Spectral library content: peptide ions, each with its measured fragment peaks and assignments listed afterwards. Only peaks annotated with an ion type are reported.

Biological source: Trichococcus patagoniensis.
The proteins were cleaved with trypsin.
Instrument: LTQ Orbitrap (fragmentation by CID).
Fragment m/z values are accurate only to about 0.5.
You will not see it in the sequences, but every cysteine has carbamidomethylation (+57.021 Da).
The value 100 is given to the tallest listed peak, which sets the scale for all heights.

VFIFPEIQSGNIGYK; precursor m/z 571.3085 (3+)
```
{246.92, 65} [b2]
{414.75, 24} [b7-H2O 2+]
{433.60, 100} [y8 2+]
{487.53, 42} [b8 2+]
{531.55, 35} [b9 2+]
{586.08, 18} [b5-H2O]
{594.24, 55} [y5]
{603.46, 90} [y11 2+]
{651.26, 50} [y6]
{673.50, 22} [b12 2+]
{701.66, 57} [b13 2+]
{733.63, 53} [y13 2+]
{866.23, 46} [y8]
```
Probability: 99%

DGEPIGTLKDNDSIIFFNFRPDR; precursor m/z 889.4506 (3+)
```
{706.56, 7} [y11 2+]
{719.32, 9} [y18 3+ or b14-H2O 2+]
{765.24, 3} [b8-H2O]
{783.14, 9} [b8 or y20-H2O 3+]
{789.42, 100} [y20 3+]
{821.31, 5} [y13 2+]
{851.36, 57} [y22 3+]
{878.78, 10} [y14 2+]
{942.73, 9} [y15 2+]
{998.91, 8} [y16 2+]
{1049.72, 7} [y17 2+]
{1069.08, 3} [y18-H2O 2+]
{1078.25, 24} [y18 2+]
{1246.81, 16} [b22 2+]
```
Probability: 99%

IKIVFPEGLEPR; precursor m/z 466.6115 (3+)
```
{272.15, 45} [y2]
{399.25, 100} [y7 2+]
{401.27, 57} [y3]
{413.98, 45} [b7 2+]
{443.07, 14} [b8 2+]
{472.76, 49} [y8 2+]
{514.28, 14} [y4]
{522.32, 6} [y9 2+]
{563.68, 51} [b10 2+]
{571.21, 78} [y5]
{578.68, 16} [y10 2+]
{601.27, 91} [b5]
{602.31, 7} [b5 iso1]
{700.30, 11} [y6]
{797.41, 8} [y7]
{827.49, 13} [b7]
```
Probability: 99%

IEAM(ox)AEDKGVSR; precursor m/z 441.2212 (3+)
```
{540.40, 100} [y10 2+]
{604.86, 41} [y11 2+]
```
Probability: 99%

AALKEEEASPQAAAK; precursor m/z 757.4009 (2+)
```
{383.95, 7} [b4]
{495.29, 7} [b5-H2O]
{512.99, 13} [b5]
{585.27, 47} [y6]
{586.39, 13} [y6 iso1]
{629.73, 50} [y12 2+]
{642.22, 32} [b6]
{672.26, 45} [y7]
{686.35, 44} [y13 2+]
{722.08, 37} [y14 2+]
{748.26, 65} [p-H2O 2+]
{771.38, 19} [b7]
{824.29, 8} [b8-H2O]
{842.21, 22} [b8]
{872.25, 48} [y9]
{911.31, 7} [b9-H2O]
{929.32, 37} [b9]
{983.24, 7} [y10-H2O]
{1001.41, 70} [y10]
{1130.42, 100} [y11]
{1225.37, 8} [b12]
{1226.51, 8} [b12 iso1]
{1258.44, 13} [y12]
{1296.43, 35} [b13]
{1353.62, 7} [y13-H2O]
```
Probability: 99%